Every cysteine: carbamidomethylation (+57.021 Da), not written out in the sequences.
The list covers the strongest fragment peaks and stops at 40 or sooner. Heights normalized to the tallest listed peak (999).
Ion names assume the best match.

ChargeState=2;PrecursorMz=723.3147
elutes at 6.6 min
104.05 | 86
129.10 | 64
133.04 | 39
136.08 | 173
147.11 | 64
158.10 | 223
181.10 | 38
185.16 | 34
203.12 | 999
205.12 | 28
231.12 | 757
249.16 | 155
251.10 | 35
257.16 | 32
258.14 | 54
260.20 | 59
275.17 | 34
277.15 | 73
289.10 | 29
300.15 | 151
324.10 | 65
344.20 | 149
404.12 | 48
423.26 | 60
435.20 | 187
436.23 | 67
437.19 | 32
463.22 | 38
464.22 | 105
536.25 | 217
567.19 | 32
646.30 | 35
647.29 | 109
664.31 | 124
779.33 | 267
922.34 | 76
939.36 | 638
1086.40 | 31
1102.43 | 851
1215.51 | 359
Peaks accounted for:
m/z 104.05: imm(M)
m/z 129.10: y1-H2O
m/z 133.04: imm(C(cam))
m/z 136.08: imm(Y)
m/z 147.11: y1
m/z 203.12: a2
m/z 231.12: b2
m/z 249.16: IY-CO internal
m/z 257.16: y2-H2O
m/z 258.14: y2-NH3
m/z 275.17: y2
m/z 277.15: IY internal
m/z 289.10: CQ internal
m/z 324.10: YC internal
m/z 344.20: b3
m/z 404.12: CDQ internal
m/z 435.20: y3
m/z 536.25: y4
m/z 567.19: YCDQ internal
m/z 646.30: y5-H2O
m/z 664.31: y5
m/z 779.33: y6
m/z 922.34: y7-NH3
m/z 939.36: y7
m/z 1102.43: y8
m/z 1215.51: y9
Proposed peptide: MVIYCDQTCQK - 99%
Mass error: -0.0 ppm | Cleavages seen: 9 of 10 | Measured neutral mass: 1444.615 Da

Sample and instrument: Conditions of this sample: material: cells. Digestion protease: trypsin. Spectrometer: Orbitrap Fusion Lumos.